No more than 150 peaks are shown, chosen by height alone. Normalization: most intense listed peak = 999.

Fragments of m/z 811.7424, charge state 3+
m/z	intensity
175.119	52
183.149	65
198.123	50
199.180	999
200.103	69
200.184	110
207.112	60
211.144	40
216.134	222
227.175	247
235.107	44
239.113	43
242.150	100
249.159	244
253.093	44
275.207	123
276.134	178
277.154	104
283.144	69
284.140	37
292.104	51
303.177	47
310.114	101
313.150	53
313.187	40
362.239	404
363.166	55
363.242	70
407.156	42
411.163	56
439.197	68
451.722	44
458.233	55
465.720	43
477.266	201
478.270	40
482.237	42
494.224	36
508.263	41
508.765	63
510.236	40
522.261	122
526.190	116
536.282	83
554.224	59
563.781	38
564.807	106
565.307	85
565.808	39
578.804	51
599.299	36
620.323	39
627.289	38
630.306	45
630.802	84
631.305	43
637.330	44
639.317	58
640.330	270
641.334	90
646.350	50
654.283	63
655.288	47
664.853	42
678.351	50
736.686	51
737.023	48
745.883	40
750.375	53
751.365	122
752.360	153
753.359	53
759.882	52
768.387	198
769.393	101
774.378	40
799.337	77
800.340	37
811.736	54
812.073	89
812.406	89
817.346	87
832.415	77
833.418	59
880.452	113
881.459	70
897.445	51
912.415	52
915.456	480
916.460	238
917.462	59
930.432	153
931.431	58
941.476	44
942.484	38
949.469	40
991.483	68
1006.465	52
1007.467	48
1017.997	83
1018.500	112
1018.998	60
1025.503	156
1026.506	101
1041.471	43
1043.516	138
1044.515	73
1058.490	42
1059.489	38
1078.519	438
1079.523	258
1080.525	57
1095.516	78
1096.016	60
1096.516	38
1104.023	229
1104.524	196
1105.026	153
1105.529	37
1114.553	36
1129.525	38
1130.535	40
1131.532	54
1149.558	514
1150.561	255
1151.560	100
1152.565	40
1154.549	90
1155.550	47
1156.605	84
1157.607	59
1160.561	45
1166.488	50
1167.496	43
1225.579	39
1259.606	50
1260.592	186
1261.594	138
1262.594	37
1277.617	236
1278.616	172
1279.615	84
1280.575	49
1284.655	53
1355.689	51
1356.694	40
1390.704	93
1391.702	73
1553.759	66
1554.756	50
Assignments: 198.123 int. SK-H2O; 199.180 a2; 200.103 int. QA; 200.184 a2 isotope; 207.112 int. AY-CO; 216.134 int. SK; 227.175 b2; 235.107 int. AY; 239.113 int. HT; 242.150 int. IQ; 249.159 int. YI-CO; 253.093 int. DH; 275.207 y2; 276.134 int. FQ; 277.154 int. YI; 310.114 int. GDH; 313.187 int. IQA; 362.239 y3; 363.166 int. QAY; 363.242 y3 isotope; 407.156 int. QYD; 411.163 int. GDHT; 439.197 int. YFQ; 458.233 y7 2+; 477.266 y4; 478.270 y4 isotope; 482.237 int. HTDK; 494.224 int. YDSK; 510.236 int. QAYF; 522.261 b9 2+; 536.282 b5; 554.224 int. FQYD; 578.804 b10 2+; 630.306 y10-H2O 2+; 630.802 y10-NH3 2+; 631.305 y10-NH3 2+ isotope; 637.330 b6; 639.317 y10 2+; 640.330 y5; 641.334 y5 isotope; 678.351 b12 2+; 750.375 y6-H2O; 751.365 y6-NH3; 752.360 b7; 753.359 b7 isotope; 759.882 b13 2+; 768.387 y6; 769.393 y6 isotope; 811.736 precursor 3+; 812.073 precursor 3+ isotope; 812.406 precursor 3+ 2nd isotope; 880.452 b8; 881.459 b8 isotope; 897.445 b15 2+; 915.456 y7; 916.460 y7 isotope; 917.462 y7 2nd isotope; 949.469 y15 2+; 1017.997 y16 2+; 1018.500 y16 2+ isotope; 1018.998 y16 2+ 2nd isotope; 1025.503 b9-H2O; 1026.506 b9-H2O isotope; 1043.516 b9; 1044.515 b9 isotope; 1078.519 y8; 1079.523 y8 isotope; 1080.525 y8 2nd isotope; 1095.516 y18-NH3 2+; 1096.016 y18-NH3 2+ isotope; 1096.516 y18-NH3 2+ 2nd isotope; 1104.023 y18 2+; 1104.524 y18 2+ isotope; 1105.026 y18 2+ 2nd isotope; 1105.529 y18 2+ 3rd isotope; 1149.558 y9; 1150.561 y9 isotope; 1151.560 y9 2nd isotope; 1152.565 y9 3rd isotope; 1156.605 b10; 1157.607 b10 isotope; 1160.561 y19 2+; 1259.606 y10-H2O; 1260.592 y10-NH3; 1261.594 y10-NH3 isotope; 1262.594 y10-NH3 2nd isotope; 1277.617 y10; 1278.616 y10 isotope; 1279.615 y10 2nd isotope; 1284.655 b11; 1355.689 b12; 1356.694 b12 isotope; 1390.704 y11; 1391.702 y11 isotope; 1553.759 y12; 1554.756 y12 isotope
Candidates, best first: {"IIGDHTDKYIQAYFQYDSKK": 0.99}
Modified residues: none
Formula: C112H165N27O34
Explained intensity: 80%
Cleavages seen: 17 of 19
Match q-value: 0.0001
Protein's organism: Roseburia intestinalis

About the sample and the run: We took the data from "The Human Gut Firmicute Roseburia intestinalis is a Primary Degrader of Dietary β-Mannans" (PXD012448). The biological source of the sample is Roseburia intestinalis L1-82. Experimental condition: strain: L1-82; genome: PRJNA30005; medium: YCFA with 0.5% glucose; time: mid-exponential phase. The digestion used trypsin. Fragment spectra were generated by HCD and measured on Q Exactive.